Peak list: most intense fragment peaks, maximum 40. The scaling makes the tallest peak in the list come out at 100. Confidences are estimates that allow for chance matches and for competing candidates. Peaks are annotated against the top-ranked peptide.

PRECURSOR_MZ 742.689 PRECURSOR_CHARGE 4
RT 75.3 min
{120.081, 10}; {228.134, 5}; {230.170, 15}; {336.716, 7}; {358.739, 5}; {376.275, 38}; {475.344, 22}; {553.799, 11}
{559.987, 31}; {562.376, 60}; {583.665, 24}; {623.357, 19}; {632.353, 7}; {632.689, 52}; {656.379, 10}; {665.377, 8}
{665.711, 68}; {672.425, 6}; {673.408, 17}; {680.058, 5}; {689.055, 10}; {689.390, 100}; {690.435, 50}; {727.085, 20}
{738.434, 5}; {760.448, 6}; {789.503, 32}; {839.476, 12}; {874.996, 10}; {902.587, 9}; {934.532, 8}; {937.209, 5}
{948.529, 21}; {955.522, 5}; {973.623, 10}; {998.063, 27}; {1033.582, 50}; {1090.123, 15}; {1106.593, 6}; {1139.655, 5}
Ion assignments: 120.081 = imm. F, 228.134 = internal VQ, 230.170 = cleaved tag, 336.716 = y4-H2O++, 358.739 = b2++, 376.275 = y1+, 475.344 = y2+, 553.799 = b6++, 559.987 = b9+++, 562.376 = y3+, 583.665 = b10+++, 632.689 = b11+++, 665.711 = b12+++, 672.425 = y4-H2O+, 673.408 = y4-NH3+, 689.390 = b13+++, 690.435 = y4+, 727.085 = b14+++, 738.434 = prec-NH3++++, 789.503 = y5+, 839.476 = b9++, 874.996 = b10++, 902.587 = y6+, 948.529 = b11++, 973.623 = y7+, 998.063 = b12++, 1033.582 = b13++, 1090.123 = b14++, 1106.593 = b6+, 1139.655 = b15++
Match: (+229.16)-K(+229.16)EMSGDVK(+229.16)DAFVAIVQSVK(+229.16) (prob. 0.99)
Molecular formula: C122[13C]16H231N27[15N]4O37S | Monoisotopic mass: 2966.7286 Da | Matched intensity: 90% | Backbone bonds with an ion: 12 of 18 | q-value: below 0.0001 | Protein: Annexin A6 (Anxa6, P14824) | Species: Mus musculus | Precursor neutral mass: 2966.727 Da | Residues whose order the peaks leave open: K1-E2, M3-D6, V7-D9

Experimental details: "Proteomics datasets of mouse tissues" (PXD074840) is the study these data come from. Organism of origin: Mus musculus. Enzyme: trypsin. Spectra were recorded on Orbitrap Exploris 240 using HCD fragmentation.